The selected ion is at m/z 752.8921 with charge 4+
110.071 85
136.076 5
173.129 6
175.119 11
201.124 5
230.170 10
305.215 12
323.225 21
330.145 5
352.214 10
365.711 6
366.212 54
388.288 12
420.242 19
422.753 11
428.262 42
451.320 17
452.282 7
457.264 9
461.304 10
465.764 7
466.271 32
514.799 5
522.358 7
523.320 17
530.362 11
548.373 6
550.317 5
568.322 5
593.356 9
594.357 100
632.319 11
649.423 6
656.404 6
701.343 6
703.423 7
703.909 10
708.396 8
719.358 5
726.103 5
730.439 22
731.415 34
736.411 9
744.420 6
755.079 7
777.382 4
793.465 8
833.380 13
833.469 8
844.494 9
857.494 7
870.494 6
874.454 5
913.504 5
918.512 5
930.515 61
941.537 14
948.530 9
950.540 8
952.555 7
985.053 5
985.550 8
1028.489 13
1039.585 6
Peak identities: {"y1 +R": 175.119, "y4 +PGV": 428.262, "y10": 1028.489, "b1 +(+304.21)-F": 452.282, "b2 +A": 523.320, "b3 +A": 594.357, "b4 +H": 731.415, "b4 2+": 366.212, "b5 +I": 844.494, "b5 2+": 422.753, "b6 2+ +S": 466.271, "b7 2+ +P": 514.799, "b8 2+ +A": 550.317, "y6-H3PO4": 568.322, "y8-H3PO4": 736.411, "y9-H3PO4": 833.469, "y10-H3PO4": 930.515, "y10-H3PO4 2+": 465.764, "y12-H3PO4 2+": 730.439, "b6-H2O 2+": 457.264, "a4": 703.423, "internal IS-CO": 173.129, "internal IS": 201.124, "internal PK(+304.21)": 530.362, "H immonium": 110.071, "tag ion": 305.215}
Candidate sequences:
- (+304.21)-FAAHISPAQGS(+79.97)PK(+304.21)PPPAAS(+79.97)PGVR	0.90
- (+304.21)-FAAHIS(+79.97)PAQGSPK(+304.21)PPPAAS(+79.97)PGVR	0.10
The site of the modification is ambiguous.
Modified residues: a TMTpro tag on the N-terminus, phosphorylation on S11, a TMTpro tag on K13 and phosphorylation on S19
Monoisotopic mass: 3007.5331 Da
Bonds covered: 11 of 22
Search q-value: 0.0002
Species: Homo sapiens
Measured neutral mass: 3007.539 Da

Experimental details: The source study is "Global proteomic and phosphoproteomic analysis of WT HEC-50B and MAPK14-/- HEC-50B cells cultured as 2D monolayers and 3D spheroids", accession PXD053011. The sample was taken from Homo sapiens. Proteolysis was carried out with trypsin. Instrument = Orbitrap Exploris 480; fragmentation = HCD.